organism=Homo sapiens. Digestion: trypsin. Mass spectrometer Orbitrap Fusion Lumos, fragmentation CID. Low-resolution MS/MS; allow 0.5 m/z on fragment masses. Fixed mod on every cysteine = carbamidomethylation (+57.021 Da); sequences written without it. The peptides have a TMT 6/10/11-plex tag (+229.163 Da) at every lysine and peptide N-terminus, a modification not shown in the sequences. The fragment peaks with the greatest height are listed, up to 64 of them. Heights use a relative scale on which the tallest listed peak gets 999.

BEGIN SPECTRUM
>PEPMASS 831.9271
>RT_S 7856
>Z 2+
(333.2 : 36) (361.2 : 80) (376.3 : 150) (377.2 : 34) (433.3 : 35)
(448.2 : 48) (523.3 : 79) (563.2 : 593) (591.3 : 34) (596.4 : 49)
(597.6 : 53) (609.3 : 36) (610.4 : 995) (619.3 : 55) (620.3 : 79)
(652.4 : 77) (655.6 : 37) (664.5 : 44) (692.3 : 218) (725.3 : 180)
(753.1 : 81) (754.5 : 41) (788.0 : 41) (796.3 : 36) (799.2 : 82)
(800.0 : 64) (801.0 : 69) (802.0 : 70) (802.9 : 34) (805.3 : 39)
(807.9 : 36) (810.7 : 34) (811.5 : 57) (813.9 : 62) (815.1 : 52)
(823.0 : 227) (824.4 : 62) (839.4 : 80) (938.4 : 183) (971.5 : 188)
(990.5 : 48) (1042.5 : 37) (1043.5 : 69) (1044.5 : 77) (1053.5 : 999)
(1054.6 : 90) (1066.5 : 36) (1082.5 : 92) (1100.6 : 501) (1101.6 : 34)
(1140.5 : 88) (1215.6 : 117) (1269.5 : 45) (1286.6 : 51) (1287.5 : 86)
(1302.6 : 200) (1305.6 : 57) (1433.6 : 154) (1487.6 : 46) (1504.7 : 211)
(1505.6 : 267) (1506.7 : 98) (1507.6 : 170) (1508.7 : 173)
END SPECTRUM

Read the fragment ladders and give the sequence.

For the precursor at m/z 831.9271 in charge state 2+, the neutral mass is 1661.840 Da.

y ladder as read from the C-terminus, with water plus a proton (19.018) as the base:
y1 376.3: +357.3 = K(+229.16)
y2 523.3: +147.0 = F
y3 610.4: +87.1 = S
y4 725.3: +114.9 = D
y5 824.4: +99.1 = V
y6 971.5: +147.1 = F
y7 1100.6: +129.1 = E
y8 1215.6: +115.0 = D
y9 1302.6: +87.0 = S
From the last y ion up to MH+: 360.2 = M with the terminal +229.16

b-ion series, N-terminus onward, starting at 1.007 (a proton):
b1 361.2: +360.2 = M with the terminal +229.16
b2 448.2: +87.0 = S
b3 563.2: +115.0 = D
b4 692.3: +129.1 = E
b5 839.4: +147.1 = F
b6 938.4: +99.0 = V
b7 1053.5: +115.1 = D
b8 1140.5: +87.0 = S
b9 1287.5: +147.0 = F
From the final b ion to the full peptide (MH+, water subtracted): 357.3 = K(+229.16)

MSDEFVDSFK matches; calculated mass 1661.838 Da.

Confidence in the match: confident
Peak identities: 376.3 y1 | 523.3 y2 | 610.4 y3 | 725.3 y4 | 824.4 y5 | 971.5 y6 | 1100.6 y7 | 1215.6 y8 | 1302.6 y9 | 361.2 b1 | 448.2 b2 | 563.2 b3 | 692.3 b4 | 839.4 b5 | 938.4 b6 | 1053.5 b7 | 1140.5 b8 | 1287.5 b9 | 1082.5 y7-H2O | 1269.5 b9-H2O | 333.2 a1 | 823.0 p-H2O++ | 377.2 y1 isotope | 1054.6 b7 isotope | 1101.6 y7 isotope